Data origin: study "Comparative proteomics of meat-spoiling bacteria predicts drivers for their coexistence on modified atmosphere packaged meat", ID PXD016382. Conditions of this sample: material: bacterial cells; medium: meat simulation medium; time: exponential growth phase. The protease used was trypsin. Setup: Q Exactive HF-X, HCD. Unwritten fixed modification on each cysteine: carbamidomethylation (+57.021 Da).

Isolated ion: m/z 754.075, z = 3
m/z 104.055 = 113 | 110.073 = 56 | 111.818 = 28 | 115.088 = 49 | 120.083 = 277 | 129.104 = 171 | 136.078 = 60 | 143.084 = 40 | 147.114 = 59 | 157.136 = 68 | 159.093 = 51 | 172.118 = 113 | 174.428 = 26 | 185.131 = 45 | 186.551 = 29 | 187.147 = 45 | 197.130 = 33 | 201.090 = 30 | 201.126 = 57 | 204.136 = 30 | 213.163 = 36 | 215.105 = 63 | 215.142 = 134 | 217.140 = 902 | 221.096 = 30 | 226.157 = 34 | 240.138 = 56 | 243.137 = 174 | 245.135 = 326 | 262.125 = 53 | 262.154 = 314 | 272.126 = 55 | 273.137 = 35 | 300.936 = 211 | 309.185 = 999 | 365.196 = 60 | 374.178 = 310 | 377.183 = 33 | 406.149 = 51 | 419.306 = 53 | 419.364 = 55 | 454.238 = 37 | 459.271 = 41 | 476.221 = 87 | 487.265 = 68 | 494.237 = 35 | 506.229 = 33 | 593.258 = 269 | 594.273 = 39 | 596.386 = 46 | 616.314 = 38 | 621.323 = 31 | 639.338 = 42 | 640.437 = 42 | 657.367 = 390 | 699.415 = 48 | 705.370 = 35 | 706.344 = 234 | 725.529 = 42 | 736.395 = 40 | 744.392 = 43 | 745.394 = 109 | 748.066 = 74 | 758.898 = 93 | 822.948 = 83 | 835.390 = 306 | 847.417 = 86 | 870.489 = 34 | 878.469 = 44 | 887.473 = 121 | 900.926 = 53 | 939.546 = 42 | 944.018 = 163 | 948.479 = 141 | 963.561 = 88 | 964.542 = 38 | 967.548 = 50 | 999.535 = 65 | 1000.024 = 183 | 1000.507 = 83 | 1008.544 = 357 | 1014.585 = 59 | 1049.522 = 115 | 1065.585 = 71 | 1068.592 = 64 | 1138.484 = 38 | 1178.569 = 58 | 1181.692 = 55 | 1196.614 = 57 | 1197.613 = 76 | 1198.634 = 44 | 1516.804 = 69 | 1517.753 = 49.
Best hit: MIEIEKPKIETIEISEDSR
Certainty: 0.99
Monoisotopic mass: 2259.1668 Da
Intensity explained: 50%
Cleavages seen: 14 of 18
Measured neutral mass: 2259.203 Da
Order taken from the database: M1-I2, P7-I9, S18-R19
Annotated peaks:
- 217.140: a2
- 1008.544: y17(2+)
- 245.135: b2
- 262.154: y2
- 374.178: b3
- 835.390: y7
- 593.258: y5
- 706.344: y6
- 1000.024: b17(2+)
- 243.137: int(IE)
- 944.018: y16(2+)
- 948.479: y8
- 215.142: int(TI)
- 887.473: y15(2+)
- 1049.522: y9
- 104.055: imm(M)
- 758.898: y13(2+)
- 822.948: y14(2+)
- 748.066: prec-H2O(3+)
- 1516.804: y13
- 487.265: b4
- 999.535: y17-H2O(2+)
- 1178.569: y10
- 201.126: int(IS)
- 187.147: int(TI-CO)
- 878.469: y15-H2O(2+)
- 459.271: a4
- 616.314: b5
- 226.157: int(KP)
- 197.130: int(TI-H2O)
- 506.229: y4
- 377.183: y3